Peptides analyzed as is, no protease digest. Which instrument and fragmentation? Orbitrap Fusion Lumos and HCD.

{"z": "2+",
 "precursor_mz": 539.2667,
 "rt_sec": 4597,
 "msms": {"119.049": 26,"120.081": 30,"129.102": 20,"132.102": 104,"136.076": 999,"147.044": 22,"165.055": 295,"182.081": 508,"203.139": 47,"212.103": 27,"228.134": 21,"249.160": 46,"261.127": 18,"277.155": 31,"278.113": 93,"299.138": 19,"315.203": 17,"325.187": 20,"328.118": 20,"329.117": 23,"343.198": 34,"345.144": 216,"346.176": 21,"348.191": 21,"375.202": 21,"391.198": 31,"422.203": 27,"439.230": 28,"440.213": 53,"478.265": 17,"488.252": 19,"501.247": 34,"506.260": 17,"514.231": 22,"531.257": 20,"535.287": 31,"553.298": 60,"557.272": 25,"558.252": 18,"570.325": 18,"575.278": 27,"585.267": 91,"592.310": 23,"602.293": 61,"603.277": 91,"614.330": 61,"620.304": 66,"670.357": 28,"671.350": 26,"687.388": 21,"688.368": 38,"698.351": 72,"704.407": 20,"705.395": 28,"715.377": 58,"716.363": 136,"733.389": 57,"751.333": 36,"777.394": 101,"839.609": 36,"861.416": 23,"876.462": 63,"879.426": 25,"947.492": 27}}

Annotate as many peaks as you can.
y1+ = 182.081; y2+ = 345.144; b2+ = 278.113; b3+ = 391.198; b6+ = 620.304; b7+ = 733.389; b5-H2O+ = 531.257; b6-H2O+ = 602.293; b6-NH3+ = 603.277; b7-H2O+ = 715.377; b7-NH3+ = 716.363; b8-NH3+ = 879.426; a6+ = 592.310; a7+ = 705.395; NL internal = 228.134; LY-CO internal = 249.160; LY internal = 277.155; LGTA internal = 343.198; ALY internal = 348.191; imm. Y = 136.076

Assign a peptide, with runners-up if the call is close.
YNLGTALYY
How sure: very high